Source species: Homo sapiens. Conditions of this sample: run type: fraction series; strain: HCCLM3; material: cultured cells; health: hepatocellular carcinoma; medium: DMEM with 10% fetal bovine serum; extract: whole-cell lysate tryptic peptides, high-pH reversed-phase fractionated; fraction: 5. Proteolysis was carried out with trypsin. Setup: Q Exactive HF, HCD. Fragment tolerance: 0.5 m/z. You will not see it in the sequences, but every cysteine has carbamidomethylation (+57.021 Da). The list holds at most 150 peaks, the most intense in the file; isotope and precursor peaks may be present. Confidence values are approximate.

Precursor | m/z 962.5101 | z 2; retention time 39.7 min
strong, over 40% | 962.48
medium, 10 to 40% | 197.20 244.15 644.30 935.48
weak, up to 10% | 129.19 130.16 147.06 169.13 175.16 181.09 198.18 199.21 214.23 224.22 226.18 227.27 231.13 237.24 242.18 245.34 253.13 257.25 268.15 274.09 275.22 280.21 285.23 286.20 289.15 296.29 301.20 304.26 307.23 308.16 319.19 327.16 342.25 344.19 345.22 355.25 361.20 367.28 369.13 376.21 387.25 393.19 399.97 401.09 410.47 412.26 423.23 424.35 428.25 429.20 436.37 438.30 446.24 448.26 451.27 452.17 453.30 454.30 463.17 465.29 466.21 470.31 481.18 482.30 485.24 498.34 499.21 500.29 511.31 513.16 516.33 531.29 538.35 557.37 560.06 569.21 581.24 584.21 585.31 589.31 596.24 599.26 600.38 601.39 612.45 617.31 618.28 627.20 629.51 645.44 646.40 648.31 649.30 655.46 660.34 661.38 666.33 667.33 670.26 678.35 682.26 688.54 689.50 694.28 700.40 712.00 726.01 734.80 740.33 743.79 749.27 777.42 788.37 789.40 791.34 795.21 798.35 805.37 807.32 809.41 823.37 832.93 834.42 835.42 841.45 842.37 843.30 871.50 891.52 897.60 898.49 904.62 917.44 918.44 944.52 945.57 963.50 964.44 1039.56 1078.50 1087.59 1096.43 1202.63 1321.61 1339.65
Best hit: KIPVFHN(+0.98)GSTPTLGETPK (95%)
Elemental formula: C87H138N22O27 | Calculated mass: 1923.0102 Da | Mass error: -2.4 ppm | Bond coverage: 12 of 17 | Measured neutral mass: 1923.006 Da
Annotated peaks: y1-H2O+ = 129.19, y1+ = 147.06, a2+ = 214.23, b2-H2O+ = 224.22, y2-H2O+ = 226.18, b2+ = 242.18, y2+ = 244.15, y3-H2O+ = 327.16, y3+ = 345.22, b4+ = 438.30, y5+ = 531.29, a5+ = 557.37, y6+ = 644.30, y6+ isotope = 645.44, y13++ = 670.26, a7+ = 809.41, y8+ = 842.37, y8+ isotope = 843.30, y17++ = 898.49, y11+ = 1087.59, y12+ = 1202.63, y13-H2O+ = 1321.61, y13+ = 1339.65